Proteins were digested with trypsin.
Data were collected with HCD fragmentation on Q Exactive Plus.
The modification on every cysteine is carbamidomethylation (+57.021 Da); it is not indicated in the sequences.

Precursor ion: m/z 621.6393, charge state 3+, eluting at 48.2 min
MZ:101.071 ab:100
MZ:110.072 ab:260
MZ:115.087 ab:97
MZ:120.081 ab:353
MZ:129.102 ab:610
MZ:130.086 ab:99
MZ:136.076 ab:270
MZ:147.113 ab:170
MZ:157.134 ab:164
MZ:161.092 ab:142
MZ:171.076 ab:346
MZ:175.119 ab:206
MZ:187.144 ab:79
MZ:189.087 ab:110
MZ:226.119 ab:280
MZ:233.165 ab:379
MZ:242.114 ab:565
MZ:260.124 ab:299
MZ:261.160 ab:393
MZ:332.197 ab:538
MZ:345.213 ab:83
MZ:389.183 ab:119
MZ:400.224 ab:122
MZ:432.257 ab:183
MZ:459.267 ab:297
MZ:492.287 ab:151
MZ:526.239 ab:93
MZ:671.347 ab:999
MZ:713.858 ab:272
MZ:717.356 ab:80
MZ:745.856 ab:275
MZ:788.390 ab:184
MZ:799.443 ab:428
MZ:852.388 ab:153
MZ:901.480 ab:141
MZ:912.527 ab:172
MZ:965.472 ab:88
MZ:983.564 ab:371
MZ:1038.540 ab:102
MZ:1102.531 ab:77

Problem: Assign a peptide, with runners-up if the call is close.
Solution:
1) TSAIPQYHLAM[Oxidation]SDGSIR: very high

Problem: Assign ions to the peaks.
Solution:
b3-H2O 242.114
b2-H2O 171.076
b3 260.124
y13^2 745.856
y13-CH4SO^2 713.858
Imm-Y 136.076
Imm-H 110.072
y1 175.119
y8-CH4SO 788.390
y4 432.257
y8 852.388
a2 161.092
y9-CH4SO 901.480
PQY internal 389.183
b2 189.087
Imm-Q 101.071
PQYH internal 526.239
y9 965.472
y7-CH4SO 717.356
y10 1102.531

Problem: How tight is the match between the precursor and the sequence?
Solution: Computed m/z 621.6404, giving -1.7 ppm error.

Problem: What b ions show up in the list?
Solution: b2 and b3.

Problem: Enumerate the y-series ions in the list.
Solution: y1, y4, y8, y9, y10 and y13.